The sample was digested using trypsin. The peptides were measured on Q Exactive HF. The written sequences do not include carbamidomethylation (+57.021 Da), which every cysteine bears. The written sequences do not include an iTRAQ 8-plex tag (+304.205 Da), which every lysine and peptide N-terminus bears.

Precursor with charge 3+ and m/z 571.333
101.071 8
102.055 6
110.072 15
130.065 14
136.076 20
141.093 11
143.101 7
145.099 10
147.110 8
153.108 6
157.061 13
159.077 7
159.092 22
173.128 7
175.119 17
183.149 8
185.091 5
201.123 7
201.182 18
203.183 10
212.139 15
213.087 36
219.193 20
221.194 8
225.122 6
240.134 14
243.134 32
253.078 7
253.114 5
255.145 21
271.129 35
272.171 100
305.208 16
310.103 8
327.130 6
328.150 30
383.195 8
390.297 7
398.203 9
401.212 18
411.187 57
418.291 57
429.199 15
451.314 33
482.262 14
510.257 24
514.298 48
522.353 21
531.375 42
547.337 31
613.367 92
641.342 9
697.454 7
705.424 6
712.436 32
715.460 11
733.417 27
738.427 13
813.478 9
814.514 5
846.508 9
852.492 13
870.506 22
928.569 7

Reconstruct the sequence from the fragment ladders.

Precursor m/z 571.333 at 3+ works out to 1710.977 Da neutral mass.

Take water plus a proton (19.018) as the start and read the y series from the C-terminus:
y1 451.314: +432.296 = K(+304.21)
y2 522.353: +71.039 = A
y4 738.427: +216.074 = a gap that could be D + T, or E + S
The gap from the last y ion to the whole peptide (MH+) is 973.56, which corresponds to a stretch of undetermined residues

Stepping through the b ions from the N-terminus, beginning from a proton (1.007):
b1 418.291: +417.284 = L/I with the terminal +304.21
b2 547.337: +129.046 = E
b3 733.417: +186.080 = W
b4 846.508: +113.091 = L/I

Across the two ladders, b 846.508 to the complement of y 738.427: 128.06 = Q

The steps fix LEWLQ[gap 216.074]AK, where a mass stands for residues that they leave open. Any L could be I.

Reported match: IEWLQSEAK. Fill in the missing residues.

SE accounts for the 216.074 gap (calc. 216.075).
The peptide's calculated mass is 1710.977 Da.

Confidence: very strong
Fragment assignments:
| m/z | ion |
|---|---|
| 101.071 | Imm-Q |
| 102.055 | Imm-E |
| 159.092 | Imm-W |
| 390.297 | a1 |
| 418.291 | b1 |
| 451.314 | y1 |
| 522.353 | y2 |
| 547.337 | b2 |
| 705.424 | a3 |
| 733.417 | b3 |
| 738.427 | y4 |
| 846.508 | b4 |